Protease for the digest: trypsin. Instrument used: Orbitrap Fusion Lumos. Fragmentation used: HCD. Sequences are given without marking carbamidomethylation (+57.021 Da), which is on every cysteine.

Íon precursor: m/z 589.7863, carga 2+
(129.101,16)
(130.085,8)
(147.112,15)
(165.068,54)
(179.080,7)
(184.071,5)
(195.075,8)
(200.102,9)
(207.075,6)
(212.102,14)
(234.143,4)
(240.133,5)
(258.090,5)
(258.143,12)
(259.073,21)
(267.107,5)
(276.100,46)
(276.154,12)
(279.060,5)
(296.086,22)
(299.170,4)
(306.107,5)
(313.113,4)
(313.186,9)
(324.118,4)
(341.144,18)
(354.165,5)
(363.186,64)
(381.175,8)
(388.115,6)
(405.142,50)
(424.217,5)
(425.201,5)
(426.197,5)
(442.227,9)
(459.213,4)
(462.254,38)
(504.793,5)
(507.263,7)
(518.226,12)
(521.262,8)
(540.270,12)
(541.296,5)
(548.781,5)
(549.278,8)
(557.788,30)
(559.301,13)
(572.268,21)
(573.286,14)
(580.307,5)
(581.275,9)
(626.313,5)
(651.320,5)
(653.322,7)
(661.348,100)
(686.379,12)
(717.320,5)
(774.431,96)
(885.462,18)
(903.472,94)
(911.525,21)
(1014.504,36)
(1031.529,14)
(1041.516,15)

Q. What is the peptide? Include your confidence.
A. M(+15.99)QELAQVSQ(+0.98)K
Est. probability: 99%
Could also be: none found

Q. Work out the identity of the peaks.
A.
ion	m/z
y1-H2O	129.10
y1-NH3	130.09
y1	147.11
internal AQ	200.10
b2-CH4SO	212.10
b2-H2O	258.09
y2-H2O	258.14
b2-NH3	259.07
b2	276.10
y2	276.15
internal AQV	299.17
internal LAQ	313.19
b3-CH4SO	341.14
y3	363.19
b3-NH3	388.12
b3	405.14
internal QELA	442.23
y4	462.25
y9-H2O^2	507.26
b4	518.23
precursor-CH4SO^2	557.79
y5-NH3	573.29
precursor-NH3^2	581.28
b6-CH4SO	653.32
y6	661.35
b6	717.32
y7	774.43
y8-H2O	885.46
y8	903.47
y9-NH3	1014.50
y9	1031.53

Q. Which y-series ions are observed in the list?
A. y1, y2, y3, y4, y6, y7, y8 and y9.

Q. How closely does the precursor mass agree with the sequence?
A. Theoretical m/z 589.7897; mass error -5.8 ppm.